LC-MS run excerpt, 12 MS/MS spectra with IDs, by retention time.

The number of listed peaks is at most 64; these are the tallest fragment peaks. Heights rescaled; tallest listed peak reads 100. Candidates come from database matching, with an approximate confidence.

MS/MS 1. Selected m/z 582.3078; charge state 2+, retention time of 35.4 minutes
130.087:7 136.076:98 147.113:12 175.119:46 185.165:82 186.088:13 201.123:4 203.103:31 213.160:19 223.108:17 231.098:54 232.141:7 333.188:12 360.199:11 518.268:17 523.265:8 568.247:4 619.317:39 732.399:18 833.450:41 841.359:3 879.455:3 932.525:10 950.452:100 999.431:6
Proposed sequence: TEVTLTSAGGAR selected as M+1
Confidence in the match: 0.99
Close rivals: none close
Annotated peaks:
m/z 175.12: y1
m/z 360.20: y4
m/z 518.27: y6
m/z 619.32: y7
m/z 732.40: y8
m/z 833.45: y9
m/z 932.53: y10
m/z 231.10: b2
m/z 203.10: a2
m/z 186.09: AGG internal
m/z 201.12: VT internal

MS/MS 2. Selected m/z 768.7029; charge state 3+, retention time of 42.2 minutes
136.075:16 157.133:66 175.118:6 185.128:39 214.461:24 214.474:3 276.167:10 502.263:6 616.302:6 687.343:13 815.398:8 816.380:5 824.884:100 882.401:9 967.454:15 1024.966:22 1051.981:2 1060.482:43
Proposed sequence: ALAN(deam)GIDPNRDTSYQANPETR
Confidence in the match: 0.90
Close rivals: none close
Annotated peaks:
m/z 175.12: y1
m/z 276.17: y2
m/z 502.26: y4
m/z 616.30: y5
m/z 687.34: y6
m/z 815.40: y7
m/z 824.88: y14++
m/z 882.40: y15++
m/z 967.45: y17++
m/z 1024.97: y18++
m/z 1060.48: y19++
m/z 185.13: b2
m/z 816.38: y14-NH3++
m/z 1051.98: y19-NH3++
m/z 157.13: a2
m/z 136.08: imm. Y

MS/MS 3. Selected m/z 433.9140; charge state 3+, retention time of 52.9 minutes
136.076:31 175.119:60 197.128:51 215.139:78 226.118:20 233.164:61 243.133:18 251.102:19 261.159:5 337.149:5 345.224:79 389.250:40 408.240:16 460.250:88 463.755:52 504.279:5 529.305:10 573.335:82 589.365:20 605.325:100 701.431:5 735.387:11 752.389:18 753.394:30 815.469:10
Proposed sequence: ELLENKIN(deam)GLR
Confidence in the match: 0.99
Close rivals: none close
Annotated peaks:
m/z 175.12: y1
m/z 345.22: y3
m/z 460.25: y4
m/z 573.34: y5
m/z 701.43: y6
m/z 815.47: y7
m/z 408.24: y7++
m/z 529.31: y9++
m/z 243.13: b2
m/z 463.76: y8-H2O++
m/z 215.14: a2

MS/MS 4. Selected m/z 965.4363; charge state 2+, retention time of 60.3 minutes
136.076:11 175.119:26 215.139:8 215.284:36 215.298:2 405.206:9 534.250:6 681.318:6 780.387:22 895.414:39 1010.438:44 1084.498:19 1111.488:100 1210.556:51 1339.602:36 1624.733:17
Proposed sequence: TGMEGLEVTDDVFETER selected as M+2
Confidence in the match: 0.99
Close rivals: none close
Annotated peaks:
m/z 175.12: y1
m/z 405.21: y3
m/z 534.25: y4
m/z 681.32: y5
m/z 780.39: y6
m/z 895.41: y7
m/z 1010.44: y8
m/z 1111.49: y9
m/z 1210.56: y10
m/z 1339.60: y11

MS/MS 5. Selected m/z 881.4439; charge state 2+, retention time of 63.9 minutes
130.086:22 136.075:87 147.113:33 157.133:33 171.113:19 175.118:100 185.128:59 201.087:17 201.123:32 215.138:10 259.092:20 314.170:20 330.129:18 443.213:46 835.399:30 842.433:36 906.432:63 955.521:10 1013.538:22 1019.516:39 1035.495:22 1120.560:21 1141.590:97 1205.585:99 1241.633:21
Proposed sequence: LAEEIGELATVESM(ox)PR selected as M+1
Confidence in the match: 0.85
Close rivals: LAEEIGELATVESMP(ox)R selected as M+1 [0.10]
Annotated peaks under the best match:
m/z 175.12: y1
m/z 835.40: y7
m/z 906.43: y8
m/z 1019.52: y9
m/z 1205.59: y11
m/z 185.13: b2
m/z 314.17: b3
m/z 443.21: b4
m/z 842.43: y8-CH4SO
m/z 955.52: y9-CH4SO
m/z 157.13: a2
m/z 171.11: IG internal
m/z 201.09: AE internal
m/z 201.12: TV internal
m/z 259.09: EE internal
m/z 330.13: AEE internal

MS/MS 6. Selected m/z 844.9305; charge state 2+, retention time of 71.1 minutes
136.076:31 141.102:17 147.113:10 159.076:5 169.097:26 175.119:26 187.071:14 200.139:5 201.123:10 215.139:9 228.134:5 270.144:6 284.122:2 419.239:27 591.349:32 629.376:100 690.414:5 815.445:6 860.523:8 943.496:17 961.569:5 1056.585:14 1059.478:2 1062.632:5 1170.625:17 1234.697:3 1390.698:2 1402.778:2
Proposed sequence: APEGYNLQADPLPFR selected as M+1
Confidence in the match: 0.99
Close rivals: none close
Annotated peaks:
m/z 175.12: y1
m/z 419.24: y3
m/z 629.38: y5
m/z 815.45: y7
m/z 943.50: y8
m/z 1056.59: y9
m/z 1170.63: y10
m/z 1390.70: y12
m/z 169.10: b2
m/z 1059.48: b10
m/z 141.10: a2
m/z 270.14: a3
m/z 159.08: EG-CO internal
m/z 187.07: EG internal
m/z 200.14: NL-CO internal
m/z 228.13: NL internal
m/z 284.12: PEG internal
m/z 136.08: imm. Y

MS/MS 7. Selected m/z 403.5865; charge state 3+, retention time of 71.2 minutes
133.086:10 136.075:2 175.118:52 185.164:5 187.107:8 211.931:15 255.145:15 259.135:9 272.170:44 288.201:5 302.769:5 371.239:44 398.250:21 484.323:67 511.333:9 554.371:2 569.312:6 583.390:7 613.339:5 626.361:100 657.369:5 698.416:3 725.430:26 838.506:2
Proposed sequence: ARAVLDVVLPR
Confidence in the match: 0.98
Close rivals: none close
Annotated peaks:
m/z 175.12: y1
m/z 272.17: y2
m/z 484.32: y4
m/z 583.39: y5
m/z 698.42: y6
m/z 398.25: b4
m/z 511.33: b5
m/z 626.36: b6
m/z 725.43: b7
m/z 255.15: y2-NH3

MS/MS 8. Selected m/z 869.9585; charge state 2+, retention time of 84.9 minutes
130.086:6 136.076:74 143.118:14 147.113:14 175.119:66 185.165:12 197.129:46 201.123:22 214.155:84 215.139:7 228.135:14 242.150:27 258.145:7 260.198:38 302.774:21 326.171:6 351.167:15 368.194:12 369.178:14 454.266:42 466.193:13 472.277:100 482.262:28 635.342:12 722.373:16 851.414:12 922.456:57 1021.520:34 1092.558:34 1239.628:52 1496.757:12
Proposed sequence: QISGIFAVAESYPDLK selected as M+1
Confidence in the match: 0.99
Close rivals: none close
Annotated peaks:
m/z 147.11: y1
m/z 260.20: y2
m/z 472.28: y4
m/z 635.34: y5
m/z 722.37: y6
m/z 851.41: y7
m/z 922.46: y8
m/z 1021.52: y9
m/z 1092.56: y10
m/z 1239.63: y11
m/z 1496.76: y14
m/z 242.15: b2
m/z 130.09: y1-NH3
m/z 454.27: y4-H2O
m/z 368.19: b4-H2O
m/z 369.18: b4-NH3
m/z 482.26: b5-NH3
m/z 214.16: a2
m/z 201.12: IS internal
m/z 258.15: ISG internal
m/z 326.17: PDL internal
m/z 136.08: imm. Y

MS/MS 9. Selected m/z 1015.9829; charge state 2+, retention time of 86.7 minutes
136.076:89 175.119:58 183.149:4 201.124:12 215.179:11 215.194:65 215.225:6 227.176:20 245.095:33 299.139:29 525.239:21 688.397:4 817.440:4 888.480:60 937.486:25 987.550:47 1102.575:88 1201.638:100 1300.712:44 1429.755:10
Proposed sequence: YYGGC(cam)EVVDVAESLAIER selected as M+1
Confidence in the match: 0.99
Close rivals: none close
Annotated peaks:
m/z 175.12: y1
m/z 688.40: y6
m/z 817.44: y7
m/z 888.48: y8
m/z 987.55: y9
m/z 1102.58: y10
m/z 1201.64: y11
m/z 1300.71: y12
m/z 1429.76: y13
m/z 299.14: a2
m/z 201.12: SL internal
m/z 136.08: imm. Y

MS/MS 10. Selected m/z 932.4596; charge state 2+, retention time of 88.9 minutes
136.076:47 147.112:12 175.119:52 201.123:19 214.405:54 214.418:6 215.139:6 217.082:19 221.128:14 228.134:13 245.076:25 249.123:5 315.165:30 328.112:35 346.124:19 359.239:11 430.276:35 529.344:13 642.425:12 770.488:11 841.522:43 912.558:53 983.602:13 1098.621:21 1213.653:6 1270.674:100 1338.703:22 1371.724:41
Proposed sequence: N(deam)ETFTGDDAAAQLVAALR
Confidence in the match: 0.90
Close rivals: none close
Annotated peaks:
m/z 175.12: y1
m/z 359.24: y3
m/z 430.28: y4
m/z 529.34: y5
m/z 642.43: y6
m/z 770.49: y7
m/z 841.52: y8
m/z 912.56: y9
m/z 983.60: y10
m/z 1098.62: y11
m/z 1213.65: y12
m/z 1270.67: y13
m/z 1371.72: y14
m/z 245.08: b2
m/z 346.12: b3
m/z 328.11: b3-H2O
m/z 217.08: a2
m/z 221.13: TF-CO internal
m/z 249.12: TF internal

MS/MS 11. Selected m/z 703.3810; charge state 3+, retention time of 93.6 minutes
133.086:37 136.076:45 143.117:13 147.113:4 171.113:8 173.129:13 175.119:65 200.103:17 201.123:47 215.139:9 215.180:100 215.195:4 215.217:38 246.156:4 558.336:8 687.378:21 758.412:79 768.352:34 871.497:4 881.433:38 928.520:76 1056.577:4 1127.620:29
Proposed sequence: NPDLEAQLVAQGIAEQLAAR selected as M+1
Confidence in the match: 0.99
Close rivals: none close
Annotated peaks:
m/z 175.12: y1
m/z 246.16: y2
m/z 558.34: y5
m/z 687.38: y6
m/z 758.41: y7
m/z 871.50: y8
m/z 928.52: y9
m/z 1056.58: y10
m/z 1127.62: y11
m/z 768.35: b7
m/z 881.43: b8
m/z 143.12: VA-CO internal
m/z 171.11: VA internal
m/z 200.10: AQ internal

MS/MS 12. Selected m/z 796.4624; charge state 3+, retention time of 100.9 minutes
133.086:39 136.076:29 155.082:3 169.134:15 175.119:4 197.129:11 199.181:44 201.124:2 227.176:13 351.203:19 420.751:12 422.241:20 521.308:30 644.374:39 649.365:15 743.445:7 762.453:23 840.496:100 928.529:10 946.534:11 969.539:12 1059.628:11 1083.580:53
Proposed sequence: IIPGPVAVAGITTINEPVGELLGR selected as M+1
Confidence in the match: 0.90
Close rivals: none close
Annotated peaks:
m/z 175.12: y1
m/z 644.37: y6
m/z 743.45: y7
m/z 840.50: y8
m/z 420.75: y8++
m/z 969.54: y9
m/z 1083.58: y10
m/z 649.37: y12++
m/z 227.18: b2
m/z 946.53: y19-NH3++
m/z 199.18: a2
m/z 155.08: PG internal
m/z 169.13: PV-CO internal
m/z 197.13: PV internal
m/z 351.20: PGPV internal
m/z 422.24: PGPVA internal
m/z 521.31: PGPVAV internal

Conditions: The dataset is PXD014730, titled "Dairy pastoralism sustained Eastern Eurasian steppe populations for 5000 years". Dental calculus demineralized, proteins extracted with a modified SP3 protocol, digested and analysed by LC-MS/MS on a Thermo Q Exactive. Sample conditions: organism: Homo sapiens (ancient); material: dental calculus; extract: demineralized, SP3 protein extraction. Proteins were cut into peptides with trypsin. MS instrument: Q Exactive.